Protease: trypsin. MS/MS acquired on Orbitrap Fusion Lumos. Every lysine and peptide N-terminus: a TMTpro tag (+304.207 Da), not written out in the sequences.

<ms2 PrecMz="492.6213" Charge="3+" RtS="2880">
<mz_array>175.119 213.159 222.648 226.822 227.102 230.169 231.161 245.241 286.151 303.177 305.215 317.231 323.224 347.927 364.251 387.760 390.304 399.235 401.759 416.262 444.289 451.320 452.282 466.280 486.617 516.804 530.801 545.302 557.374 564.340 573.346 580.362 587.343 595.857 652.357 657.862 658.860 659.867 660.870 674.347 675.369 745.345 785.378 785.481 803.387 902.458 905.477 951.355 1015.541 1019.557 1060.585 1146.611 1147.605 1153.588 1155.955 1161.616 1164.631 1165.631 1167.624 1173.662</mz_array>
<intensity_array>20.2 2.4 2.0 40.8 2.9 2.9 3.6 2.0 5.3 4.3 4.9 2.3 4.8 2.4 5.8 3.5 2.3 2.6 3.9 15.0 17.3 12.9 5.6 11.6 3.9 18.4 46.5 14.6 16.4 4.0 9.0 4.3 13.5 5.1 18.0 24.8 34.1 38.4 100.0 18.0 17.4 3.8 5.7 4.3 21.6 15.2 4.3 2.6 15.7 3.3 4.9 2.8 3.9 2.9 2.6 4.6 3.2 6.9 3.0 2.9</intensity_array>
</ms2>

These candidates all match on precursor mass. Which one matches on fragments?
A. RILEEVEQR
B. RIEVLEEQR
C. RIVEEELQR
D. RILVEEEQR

Answer: C, RIVEEELQR. Matched b and y ions: 7 for A, 9 for B, 14 for C and 7 for D.

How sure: 0.99
Peak assignments: {"175.119": "y1", "231.161": "b1^2", "286.151": "y2-17", "303.177": "y2", "305.215": "cleaved tag", "399.235": "y3-17", "401.759": "b4^2", "416.262": "y3", "466.280": "b5^2", "486.617": "parent-18^3", "530.801": "b6^2", "545.302": "y4", "557.374": "b2-17", "587.343": "b7^2", "674.347": "y5", "785.378": "y6-18", "785.481": "b4-17", "803.387": "y6", "902.458": "y7", "1015.541": "y8", "1060.585": "b6"}